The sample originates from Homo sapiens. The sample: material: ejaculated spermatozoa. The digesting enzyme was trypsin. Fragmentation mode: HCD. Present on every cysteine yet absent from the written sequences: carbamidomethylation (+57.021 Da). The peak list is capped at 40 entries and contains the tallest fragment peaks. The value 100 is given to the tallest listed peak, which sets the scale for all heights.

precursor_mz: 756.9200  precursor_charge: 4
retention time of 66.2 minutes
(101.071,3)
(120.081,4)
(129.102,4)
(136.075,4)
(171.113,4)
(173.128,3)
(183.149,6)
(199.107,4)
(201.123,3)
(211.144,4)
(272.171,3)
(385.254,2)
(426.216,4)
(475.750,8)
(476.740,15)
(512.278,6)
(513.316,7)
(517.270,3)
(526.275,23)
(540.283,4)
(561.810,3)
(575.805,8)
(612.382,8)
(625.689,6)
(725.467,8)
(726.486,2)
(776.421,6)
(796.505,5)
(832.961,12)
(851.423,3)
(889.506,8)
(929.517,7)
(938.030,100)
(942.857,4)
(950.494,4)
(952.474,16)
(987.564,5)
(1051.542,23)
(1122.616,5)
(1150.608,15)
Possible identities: {"TPEERLPEVVPLLNRDQNQALVQLPR": "confident"}
Monoisotopic mass: 3023.6516 Da
Intensity explained: 86%
Neutral mass: 3023.651 Da
Matched peaks:
(101.071,3) = imm. Q
(120.081,4) = none
(129.102,4) = none
(136.075,4) = none
(171.113,4) = a_2
(173.128,3) = none
(183.149,6) = int. LP-CO
(199.107,4) = b_2
(201.123,3) = none
(211.144,4) = int. LP
(272.171,3) = y_2
(385.254,2) = y_3
(426.216,4) = none
(475.750,8) = none
(476.740,15) = b_8²⁺
(512.278,6) = none
(513.316,7) = y_4
(517.270,3) = b_9-H2O²⁺
(526.275,23) = b_9²⁺
(540.283,4) = none
(561.810,3) = none
(575.805,8) = b_10²⁺
(612.382,8) = y_5
(625.689,6) = y_16³⁺
(725.467,8) = y_6
(726.486,2) = none
(776.421,6) = y_13²⁺
(796.505,5) = y_7
(832.961,12) = y_14²⁺
(851.423,3) = none
(889.506,8) = y_15²⁺
(929.517,7) = y_16-NH3²⁺
(938.030,100) = y_16²⁺
(942.857,4) = y_24³⁺
(950.494,4) = none
(952.474,16) = b_8
(987.564,5) = y_17²⁺
(1051.542,23) = b_9
(1122.616,5) = a_10
(1150.608,15) = b_10